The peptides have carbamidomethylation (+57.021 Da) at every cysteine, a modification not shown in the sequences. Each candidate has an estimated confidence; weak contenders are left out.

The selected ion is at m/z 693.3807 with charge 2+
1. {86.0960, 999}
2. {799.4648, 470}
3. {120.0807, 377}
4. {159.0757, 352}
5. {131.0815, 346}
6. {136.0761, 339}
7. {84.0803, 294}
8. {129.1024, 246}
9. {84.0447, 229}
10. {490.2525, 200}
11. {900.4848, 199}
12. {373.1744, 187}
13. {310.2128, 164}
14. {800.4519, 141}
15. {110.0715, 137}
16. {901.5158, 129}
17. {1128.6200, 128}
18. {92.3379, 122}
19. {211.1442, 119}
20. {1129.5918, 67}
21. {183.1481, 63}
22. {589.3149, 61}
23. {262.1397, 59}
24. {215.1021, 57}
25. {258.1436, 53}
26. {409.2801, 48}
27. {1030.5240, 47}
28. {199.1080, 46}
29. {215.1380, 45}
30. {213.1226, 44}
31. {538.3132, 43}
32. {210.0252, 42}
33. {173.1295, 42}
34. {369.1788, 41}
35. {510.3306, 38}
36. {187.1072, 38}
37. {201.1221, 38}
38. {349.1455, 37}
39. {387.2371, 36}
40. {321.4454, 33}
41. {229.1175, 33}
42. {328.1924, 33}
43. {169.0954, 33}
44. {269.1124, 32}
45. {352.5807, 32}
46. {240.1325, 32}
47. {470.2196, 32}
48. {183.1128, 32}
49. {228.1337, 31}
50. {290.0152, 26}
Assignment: SAVDLTPIVVEDK (0.99)
Mods: none; Formula: C61H104N14O22; Calculated mass: 1384.7450 Da; Precursor mass error: +1.4 ppm; Bonds covered: 7 of 12; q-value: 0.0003; Protein: Chromodomain-helicase-DNA-binding protein 4 (Chd4, Q6PDQ2); Residues: 1651-1663; Protein's organism: Mus musculus; Measured neutral mass: 1384.747 Da
Fragment ions: [(262.14, "y2"), (490.25, "y4"), (589.31, "y5"), (799.46, "y7"), (1128.62, "y10"), (159.08, "b2"), (258.14, "b3"), (373.17, "b4"), (129.10, "y1-H2O"), (240.13, "b3-H2O"), (131.08, "a2"), (183.15, "PI-CO internal"), (187.11, "VD-CO internal"), (199.11, "TP internal"), (201.12, "DL-CO internal"), (211.14, "PI internal"), (215.10, "VD internal"), (215.14, "LT internal"), (229.12, "DL internal"), (310.21, "PIV internal"), (409.28, "PIVV internal"), (84.04, "imm. E-H2O"), (84.08, "imm. K-NH3"), (86.10, "imm. L/I")]

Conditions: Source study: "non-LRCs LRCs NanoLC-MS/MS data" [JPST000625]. Sample: Mus musculus. Digestion protease: trypsin. Instrument = Q Exactive.